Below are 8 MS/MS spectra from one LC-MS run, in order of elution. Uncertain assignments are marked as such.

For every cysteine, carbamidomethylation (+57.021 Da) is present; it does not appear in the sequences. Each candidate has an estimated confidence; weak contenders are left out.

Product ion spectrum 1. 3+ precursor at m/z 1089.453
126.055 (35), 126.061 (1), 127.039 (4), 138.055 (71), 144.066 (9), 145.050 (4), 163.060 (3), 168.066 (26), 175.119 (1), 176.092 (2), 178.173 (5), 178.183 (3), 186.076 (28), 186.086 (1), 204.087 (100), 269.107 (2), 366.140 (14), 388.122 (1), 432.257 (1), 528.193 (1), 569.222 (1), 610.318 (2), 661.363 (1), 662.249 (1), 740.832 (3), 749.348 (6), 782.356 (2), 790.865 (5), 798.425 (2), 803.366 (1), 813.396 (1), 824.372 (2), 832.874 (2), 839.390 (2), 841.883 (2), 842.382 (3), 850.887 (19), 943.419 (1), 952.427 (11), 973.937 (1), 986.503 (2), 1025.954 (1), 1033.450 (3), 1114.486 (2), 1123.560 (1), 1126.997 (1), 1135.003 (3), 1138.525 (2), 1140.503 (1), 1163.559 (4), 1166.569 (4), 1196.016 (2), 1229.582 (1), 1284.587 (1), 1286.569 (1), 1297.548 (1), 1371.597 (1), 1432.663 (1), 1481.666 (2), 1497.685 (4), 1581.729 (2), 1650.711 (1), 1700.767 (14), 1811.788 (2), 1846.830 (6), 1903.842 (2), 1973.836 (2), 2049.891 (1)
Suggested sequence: HMN[Glycan:HexNAc4Hex5Fuc1]ETSHTQGSLR
ID confidence: 0.90
Calculated mass: 3265.3185 Da | Intensity explained: 73% | Order taken from the database: H1-M2, N3-E4, T5-S6, T8-Q9, G10-L12
Matched peaks:
* 138.055 = HexNAc fragment
* 144.066 = HexNAc fragment
* 168.066 = HexNAc-2H2O
* 175.119 = y1
* 186.076 = HexNAc-H2O
* 186.086 = int(QG)
* 204.087 = HexNAc
* 269.107 = b2
* 366.140 = HexHexNAc
* 432.257 = y4
* 528.193 = Hex2HexNAc
* 661.363 = y6
* 749.348 = Y0^2+
* 798.425 = y7
* 850.887 = Y1^2+
* 952.427 = Y2^2+
* 986.503 = y9
* 1033.450 = Y3^2+
* 1114.486 = Y4^2+
* 1229.582 = y11
* 1497.685 = Y0
* 1700.767 = Y1
* 1846.830 = Y1+Fuc
* 1903.842 = Y2
* 2049.891 = Y2+Fuc

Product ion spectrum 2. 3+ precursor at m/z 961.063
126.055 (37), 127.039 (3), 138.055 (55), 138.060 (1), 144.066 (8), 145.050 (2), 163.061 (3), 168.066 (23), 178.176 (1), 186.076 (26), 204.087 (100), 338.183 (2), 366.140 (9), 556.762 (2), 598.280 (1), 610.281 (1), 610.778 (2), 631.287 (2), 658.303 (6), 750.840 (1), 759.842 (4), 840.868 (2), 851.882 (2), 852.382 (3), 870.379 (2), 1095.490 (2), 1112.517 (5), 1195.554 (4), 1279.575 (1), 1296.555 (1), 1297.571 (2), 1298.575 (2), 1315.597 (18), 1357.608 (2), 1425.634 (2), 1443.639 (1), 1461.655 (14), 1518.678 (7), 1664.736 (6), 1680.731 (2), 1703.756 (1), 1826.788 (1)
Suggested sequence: KN[Glycan:HexNAc4Hex5Fuc1]ASNMEYR
ID confidence: 0.90
Calculated mass: 2880.1476 Da | Intensity explained: 79% | Order taken from the database: K1-N2, A3-E7, Y8-R9
Matched peaks:
* 138.055 = HexNAc fragment
* 144.066 = HexNAc fragment
* 168.066 = HexNAc-2H2O
* 186.076 = HexNAc-H2O
* 204.087 = HexNAc
* 338.183 = y2
* 366.140 = HexHexNAc
* 556.762 = Y0^2+
* 658.303 = Y1^2+
* 759.842 = Y2^2+
* 840.868 = Y3^2+
* 852.382 = y7-18
* 870.379 = y7
* 1112.517 = Y0
* 1315.597 = Y1
* 1461.655 = Y1+Fuc
* 1518.678 = Y2
* 1664.736 = Y2+Fuc
* 1680.731 = Y3

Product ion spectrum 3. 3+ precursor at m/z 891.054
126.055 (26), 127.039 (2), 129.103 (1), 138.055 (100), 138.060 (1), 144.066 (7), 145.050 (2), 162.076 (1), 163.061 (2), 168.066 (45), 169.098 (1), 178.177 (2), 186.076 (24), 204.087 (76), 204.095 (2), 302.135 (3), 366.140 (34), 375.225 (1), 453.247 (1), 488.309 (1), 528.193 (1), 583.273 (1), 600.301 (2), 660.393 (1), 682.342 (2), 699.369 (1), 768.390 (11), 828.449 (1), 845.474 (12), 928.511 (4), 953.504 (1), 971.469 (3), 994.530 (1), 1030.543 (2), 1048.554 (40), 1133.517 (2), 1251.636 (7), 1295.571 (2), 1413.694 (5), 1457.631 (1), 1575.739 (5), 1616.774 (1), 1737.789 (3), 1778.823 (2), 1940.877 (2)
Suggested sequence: AN[Glycan:HexNAc5Hex5]ATIEVK
ID confidence: 0.90
Calculated mass: 2670.1264 Da | Intensity explained: 83% | Order taken from the database: A1-N2, A3-T4
Matched peaks:
* 129.103 = y1-18
* 138.055 = HexNAc fragment
* 144.066 = HexNAc fragment
* 168.066 = HexNAc-2H2O
* 186.076 = HexNAc-H2O
* 204.087 = HexNAc
* 366.140 = HexHexNAc
* 375.225 = y3
* 453.247 = b5-18
* 488.309 = y4
* 528.193 = Hex2HexNAc
* 583.273 = b6-17
* 600.301 = b6
* 660.393 = y6
* 682.342 = b7-17
* 699.369 = b7
* 845.474 = Y0
* 1048.554 = Y1
* 1251.636 = Y2
* 1413.694 = Y3
* 1575.739 = Y4
* 1737.789 = Y5

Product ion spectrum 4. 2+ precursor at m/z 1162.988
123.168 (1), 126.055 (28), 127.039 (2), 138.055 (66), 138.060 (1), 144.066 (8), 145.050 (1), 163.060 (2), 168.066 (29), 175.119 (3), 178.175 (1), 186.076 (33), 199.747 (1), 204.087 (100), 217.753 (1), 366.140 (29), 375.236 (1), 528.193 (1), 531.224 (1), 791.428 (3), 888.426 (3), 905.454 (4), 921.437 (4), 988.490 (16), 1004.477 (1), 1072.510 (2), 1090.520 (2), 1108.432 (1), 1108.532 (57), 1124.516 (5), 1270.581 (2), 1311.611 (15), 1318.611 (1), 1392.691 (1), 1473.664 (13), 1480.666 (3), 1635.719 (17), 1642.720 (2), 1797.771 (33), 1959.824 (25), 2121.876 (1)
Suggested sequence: AMDN[Glycan:HexNAc3Hex5]VTVR
ID confidence: 0.90
Calculated mass: 2323.9459 Da | Intensity explained: 79% | Order taken from the database: A1-V5, T6-V7
Matched peaks:
* 138.055 = HexNAc fragment
* 144.066 = HexNAc fragment
* 168.066 = HexNAc-2H2O
* 175.119 = y1
* 186.076 = HexNAc-H2O
* 204.087 = HexNAc
* 366.140 = HexHexNAc
* 375.236 = y3
* 528.193 = Hex2HexNAc
* 531.224 = b5
* 905.454 = Y0
* 1108.532 = Y1
* 1311.611 = Y2
* 1473.664 = Y3
* 1635.719 = Y4
* 1797.771 = Y5

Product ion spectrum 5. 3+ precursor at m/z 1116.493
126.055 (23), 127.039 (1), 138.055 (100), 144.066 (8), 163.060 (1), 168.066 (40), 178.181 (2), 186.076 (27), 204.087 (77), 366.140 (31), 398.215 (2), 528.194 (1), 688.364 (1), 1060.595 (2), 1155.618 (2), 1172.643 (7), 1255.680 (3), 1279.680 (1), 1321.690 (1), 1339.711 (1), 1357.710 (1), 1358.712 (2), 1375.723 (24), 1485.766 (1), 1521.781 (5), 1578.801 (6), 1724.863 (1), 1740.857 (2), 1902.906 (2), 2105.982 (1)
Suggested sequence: not identified

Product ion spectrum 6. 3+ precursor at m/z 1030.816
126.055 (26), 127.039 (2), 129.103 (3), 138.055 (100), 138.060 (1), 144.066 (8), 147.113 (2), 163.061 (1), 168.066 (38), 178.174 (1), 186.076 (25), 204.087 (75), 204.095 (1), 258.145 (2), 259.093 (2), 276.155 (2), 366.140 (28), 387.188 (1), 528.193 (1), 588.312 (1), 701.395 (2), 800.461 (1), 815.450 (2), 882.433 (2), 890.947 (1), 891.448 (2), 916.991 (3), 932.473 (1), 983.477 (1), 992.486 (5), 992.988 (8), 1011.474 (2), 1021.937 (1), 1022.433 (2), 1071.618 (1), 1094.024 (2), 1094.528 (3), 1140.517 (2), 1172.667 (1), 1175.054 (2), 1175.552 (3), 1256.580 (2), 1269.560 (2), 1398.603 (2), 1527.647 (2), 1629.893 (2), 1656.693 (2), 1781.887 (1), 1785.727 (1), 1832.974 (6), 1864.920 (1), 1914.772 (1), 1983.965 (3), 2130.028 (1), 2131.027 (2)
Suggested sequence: GKAN[Glycan:HexNAc4Hex4]STGTLVITNPTR
ID confidence: 0.90
Calculated mass: 3089.4134 Da | Intensity explained: 75% | Protein: Contactin-1 (Cntn1, P12960) | Position in protein: 491-506 | Order taken from the database: G1-S5, G7-L9, T12-R16
Matched peaks:
* 138.055 = HexNAc fragment
* 144.066 = HexNAc fragment
* 168.066 = HexNAc-2H2O
* 186.076 = HexNAc-H2O
* 204.087 = HexNAc
* 366.140 = HexHexNAc
* 528.193 = Hex2HexNAc
* 588.312 = y5
* 701.395 = y6
* 800.461 = y7
* 815.450 = Y0^2+
* 916.991 = Y1^2+
* 1071.618 = y10
* 1172.667 = y11
* 1629.893 = Y0
* 1832.974 = Y1

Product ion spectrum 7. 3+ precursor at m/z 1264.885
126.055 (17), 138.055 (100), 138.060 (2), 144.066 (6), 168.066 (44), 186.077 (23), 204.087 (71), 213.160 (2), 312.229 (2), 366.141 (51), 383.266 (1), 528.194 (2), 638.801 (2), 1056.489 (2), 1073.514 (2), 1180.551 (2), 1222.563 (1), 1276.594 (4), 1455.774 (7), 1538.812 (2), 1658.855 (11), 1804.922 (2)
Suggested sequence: VLVAPPSEEAN[Glycan:HexNAc6Hex6Fuc1]TTK
ID confidence: 0.90
Calculated mass: 3791.6128 Da | Intensity explained: 92% | Protein: Excitatory amino acid transporter 2 (Slc1a2, P43006) | Position in protein: 195-208 | Order taken from the database: V1-L2, P5-K14
Matched peaks:
* 138.055 = HexNAc fragment
* 144.066 = HexNAc fragment
* 168.066 = HexNAc-2H2O
* 186.077 = HexNAc-H2O
* 204.087 = HexNAc
* 213.160 = b2
* 312.229 = b3
* 366.141 = HexHexNAc
* 383.266 = b4
* 528.194 = Hex2HexNAc
* 1056.489 = y10-17
* 1073.514 = y10
* 1455.774 = Y0
* 1658.855 = Y1
* 1804.922 = Y1+Fuc

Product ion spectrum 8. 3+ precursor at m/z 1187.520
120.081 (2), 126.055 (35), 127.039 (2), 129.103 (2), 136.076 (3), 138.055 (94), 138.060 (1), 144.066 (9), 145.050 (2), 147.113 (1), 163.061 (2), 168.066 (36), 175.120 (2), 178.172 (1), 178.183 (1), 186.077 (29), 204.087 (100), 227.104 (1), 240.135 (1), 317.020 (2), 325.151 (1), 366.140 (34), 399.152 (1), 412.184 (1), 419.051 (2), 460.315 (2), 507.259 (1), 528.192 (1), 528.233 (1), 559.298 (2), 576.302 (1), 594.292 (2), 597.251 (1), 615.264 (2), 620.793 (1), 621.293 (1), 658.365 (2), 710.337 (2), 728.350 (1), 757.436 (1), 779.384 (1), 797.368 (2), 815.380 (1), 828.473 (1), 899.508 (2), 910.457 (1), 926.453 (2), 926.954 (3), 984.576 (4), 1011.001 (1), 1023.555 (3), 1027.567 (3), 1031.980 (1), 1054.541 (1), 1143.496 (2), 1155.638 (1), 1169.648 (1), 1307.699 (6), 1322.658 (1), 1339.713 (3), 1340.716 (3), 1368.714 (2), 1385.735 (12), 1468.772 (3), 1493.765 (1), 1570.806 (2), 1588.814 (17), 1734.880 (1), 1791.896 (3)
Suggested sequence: LSTLTFFN[Glycan:HexNAc6Hex5Fuc1]VSEK
ID confidence: 0.90
Calculated mass: 3559.5221 Da | Intensity explained: 73% | Order taken from the database: L1-F7, N8-V9, S10-E11
Matched peaks:
* 120.081 = imm F
* 129.103 = y1-18
* 138.055 = HexNAc fragment
* 144.066 = HexNAc fragment
* 147.113 = y1
* 168.066 = HexNAc-2H2O
* 186.077 = HexNAc-H2O
* 204.087 = HexNAc
* 366.140 = HexHexNAc
* 528.192 = Hex2HexNAc
* 576.302 = y5
* 1023.555 = b9
* 1385.735 = Y0
* 1588.814 = Y1
* 1734.880 = Y1+Fuc
* 1791.896 = Y2

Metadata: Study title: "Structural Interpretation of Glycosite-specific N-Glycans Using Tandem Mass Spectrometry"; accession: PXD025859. Proteins reduced (DTT), alkylated (iodoacetamide), trypsin digested twice, desalted on C18/HLB; intact glycopeptides enriched by Oasis MAX and/or ZIC-HILIC in different orders; some treated with exoglycosidases; LC-MS/MS on Orbitrap Fusion Lumos with stepped collision energy. Recorded for this sample: organism: Mus musculus; material: brain; treatment: sialidase. Digestion: trypsin. Spectra were recorded on Orbitrap Fusion Lumos using HCD fragmentation.